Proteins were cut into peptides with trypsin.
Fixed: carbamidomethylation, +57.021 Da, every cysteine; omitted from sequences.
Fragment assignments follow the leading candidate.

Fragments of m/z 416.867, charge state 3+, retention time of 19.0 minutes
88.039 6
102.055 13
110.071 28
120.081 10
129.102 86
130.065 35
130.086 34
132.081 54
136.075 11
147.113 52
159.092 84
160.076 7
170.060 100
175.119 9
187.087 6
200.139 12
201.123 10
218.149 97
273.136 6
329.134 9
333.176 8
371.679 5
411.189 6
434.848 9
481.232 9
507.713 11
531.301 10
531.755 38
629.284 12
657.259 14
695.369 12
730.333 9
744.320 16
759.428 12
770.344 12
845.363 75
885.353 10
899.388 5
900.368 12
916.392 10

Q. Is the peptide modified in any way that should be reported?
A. No, nothing to report.

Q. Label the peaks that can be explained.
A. [(88.039, "Imm-D"), (102.055, "Imm-E"), (129.102, "y1-H2O"), (130.086, "y1-NH3"), (147.113, "y1"), (159.092, "Imm-W"), (200.139, "y2-H2O"), (201.123, "y2-NH3"), (218.149, "y2"), (329.134, "b5-NH3 2+"), (333.176, "y3"), (411.189, "p-NH3 3+"), (481.232, "y8 2+"), (507.713, "b8-NH3 2+"), (531.755, "y9 2+"), (657.259, "b5-NH3"), (770.344, "b6-NH3"), (899.388, "b7-NH3")]

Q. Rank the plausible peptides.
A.
#1 WTDRDLEDAK	99%

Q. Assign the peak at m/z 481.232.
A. The peak at m/z 481.232 is y8 2+: the last 8 residues (DRDLEDAK), charge 2+.

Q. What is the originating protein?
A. Presequence protease, mitochondrial (SMACR_03968, A0A8S9A362), residues 914 to 923.

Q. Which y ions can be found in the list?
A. y1, y2, y3, y8 and y9.

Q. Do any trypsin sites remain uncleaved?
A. It contains 1, located after R4.